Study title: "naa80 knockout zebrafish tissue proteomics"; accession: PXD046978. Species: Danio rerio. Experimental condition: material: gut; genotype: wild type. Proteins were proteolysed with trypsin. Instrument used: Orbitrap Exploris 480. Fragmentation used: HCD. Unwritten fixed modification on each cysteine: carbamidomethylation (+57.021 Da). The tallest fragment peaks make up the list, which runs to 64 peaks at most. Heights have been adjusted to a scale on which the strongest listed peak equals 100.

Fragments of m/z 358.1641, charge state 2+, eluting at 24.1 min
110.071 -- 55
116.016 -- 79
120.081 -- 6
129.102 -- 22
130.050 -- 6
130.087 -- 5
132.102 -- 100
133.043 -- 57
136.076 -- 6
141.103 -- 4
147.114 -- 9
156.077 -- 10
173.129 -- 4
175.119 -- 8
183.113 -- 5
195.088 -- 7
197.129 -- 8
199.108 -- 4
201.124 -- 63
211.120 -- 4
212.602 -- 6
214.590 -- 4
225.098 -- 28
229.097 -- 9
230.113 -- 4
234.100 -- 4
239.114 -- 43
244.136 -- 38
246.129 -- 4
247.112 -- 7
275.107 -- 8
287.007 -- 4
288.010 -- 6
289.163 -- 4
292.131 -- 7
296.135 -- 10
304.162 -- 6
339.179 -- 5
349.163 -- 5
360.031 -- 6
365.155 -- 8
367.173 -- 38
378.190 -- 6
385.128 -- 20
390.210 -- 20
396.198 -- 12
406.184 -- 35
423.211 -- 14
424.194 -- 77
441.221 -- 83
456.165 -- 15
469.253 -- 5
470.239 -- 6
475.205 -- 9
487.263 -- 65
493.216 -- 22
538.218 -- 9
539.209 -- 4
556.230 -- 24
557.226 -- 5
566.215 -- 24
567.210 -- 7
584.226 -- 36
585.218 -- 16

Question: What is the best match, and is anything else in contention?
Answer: HTGAGCL [90%]

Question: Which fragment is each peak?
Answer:
- y1, 132.102
- b5, 424.194
- imm(C(cam)), 133.043
- imm(H), 110.071
- b2, 239.114
- b4, 367.173
- b6, 584.226
- b5-H2O, 406.184
- a6, 556.230
- b6-H2O, 566.215
- a5, 396.198
- b3, 296.135
- y2, 292.131
- b5^2+, 212.602
- a4, 339.179
- a2, 211.120
- TGA internal, 230.113

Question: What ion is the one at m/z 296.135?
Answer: Peak m/z 296.135 -> b3: the first 3 residues (HTG), charge 1+.

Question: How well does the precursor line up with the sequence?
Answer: Taking 358.1632 as the calculated m/z, the error equals +2.4 ppm.

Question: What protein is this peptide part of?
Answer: Peptidyl-prolyl cis-trans isomerase (ppiaa, A0A8M1PHT1), residues 92 to 98.